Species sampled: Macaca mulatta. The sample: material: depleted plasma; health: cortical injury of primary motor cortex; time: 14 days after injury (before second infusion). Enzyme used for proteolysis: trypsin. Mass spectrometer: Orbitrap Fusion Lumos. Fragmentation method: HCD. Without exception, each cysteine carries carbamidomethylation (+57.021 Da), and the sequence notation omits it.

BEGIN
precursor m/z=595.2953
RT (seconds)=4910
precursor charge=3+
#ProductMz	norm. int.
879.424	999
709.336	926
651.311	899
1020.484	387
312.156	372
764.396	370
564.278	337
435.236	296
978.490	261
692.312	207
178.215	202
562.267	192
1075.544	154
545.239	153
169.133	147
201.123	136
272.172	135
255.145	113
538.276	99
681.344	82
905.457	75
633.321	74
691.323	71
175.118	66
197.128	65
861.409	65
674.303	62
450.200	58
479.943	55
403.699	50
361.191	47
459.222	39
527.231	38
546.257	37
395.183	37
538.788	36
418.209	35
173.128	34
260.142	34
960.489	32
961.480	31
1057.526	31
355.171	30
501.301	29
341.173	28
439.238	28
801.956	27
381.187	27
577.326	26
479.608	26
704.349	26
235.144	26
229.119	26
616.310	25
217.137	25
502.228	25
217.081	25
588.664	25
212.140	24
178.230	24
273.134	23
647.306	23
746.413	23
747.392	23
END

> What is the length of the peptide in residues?
Residue count: 15.

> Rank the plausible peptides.
KMTSNFPVDLSEYPR - 99%

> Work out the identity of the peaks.
175.118 (y1), 272.172 (y2), 435.236 (y3), 564.278 (y4), 651.311 (y5), 764.396 (y6), 879.424 (y7), 978.490 (y8), 1075.544 (y9), 538.276 (y9++), 260.142 (b2), 361.191 (b3), 562.267 (b5), 709.336 (b6), 355.171 (b6++), 403.699 (b7++), 905.457 (b8), 1020.484 (b9), 255.145 (y2-NH3), 418.209 (y3-NH3), 861.409 (y7-H2O), 960.489 (y8-H2O), 1057.526 (y9-H2O), 545.239 (b5-NH3), 691.323 (b6-H2O), 692.312 (b6-NH3), 395.183 (b7-NH3++), 502.228 (b9-NH3++), 681.344 (a6), 169.133 (internal-PV-CO), 173.128 (internal-LS-CO), 197.128 (internal-PV), 201.123 (internal-LS), 217.081 (internal-SE), 229.119 (internal-DL), 312.156 (internal-PVD), 450.200 (internal-TSNF), 459.222 (internal-FPVD)

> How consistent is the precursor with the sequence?
Taking 595.2943 as the calculated m/z, the error equals +1.7 ppm.

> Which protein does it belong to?
Apolipoprotein B-100 (APOB, F7CEU1), residues 1184 to 1198 (not unique: other genes encoding it, 1).

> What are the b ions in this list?
b2, b3, b5, b6, b7, b8 and b9.